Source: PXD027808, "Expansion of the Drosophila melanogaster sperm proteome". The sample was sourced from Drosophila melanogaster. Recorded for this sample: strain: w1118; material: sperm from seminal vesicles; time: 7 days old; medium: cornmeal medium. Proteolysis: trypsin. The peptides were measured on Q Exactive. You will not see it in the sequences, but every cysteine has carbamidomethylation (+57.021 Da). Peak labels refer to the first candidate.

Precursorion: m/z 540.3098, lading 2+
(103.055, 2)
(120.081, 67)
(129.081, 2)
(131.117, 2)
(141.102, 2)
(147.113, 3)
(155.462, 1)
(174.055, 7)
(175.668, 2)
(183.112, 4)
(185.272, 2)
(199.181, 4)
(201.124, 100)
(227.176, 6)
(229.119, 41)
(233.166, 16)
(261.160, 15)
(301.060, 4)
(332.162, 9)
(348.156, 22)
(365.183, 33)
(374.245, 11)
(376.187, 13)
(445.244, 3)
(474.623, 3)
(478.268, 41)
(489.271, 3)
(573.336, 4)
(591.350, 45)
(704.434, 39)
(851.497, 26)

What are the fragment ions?
y1	147.11
y2	365.18
y3	478.27
y4	591.35
y5	704.43
y6	851.50
b2	229.12
b3	376.19
b4	489.27
y2-NH3	348.16
y4-H2O	573.34
a2	201.12
internal LL-CO	199.18
internal LL	227.18
internal LF-CO	233.17
internal LF	261.16
internal IW(diox)	332.16
internal LFL	374.25
internal LIW(diox)	445.24
Imm-F	120.08

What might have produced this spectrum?
DLFLLIW(diox)K
Confidence: probable

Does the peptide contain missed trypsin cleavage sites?
Missed sites: 0.

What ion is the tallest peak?
For m/z 201.124, the assignment is a2: the first 2 residues (DL), charge 1+, minus CO.

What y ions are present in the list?
y1, y2, y3, y4, y5 and y6.

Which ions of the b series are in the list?
b2, b3 and b4.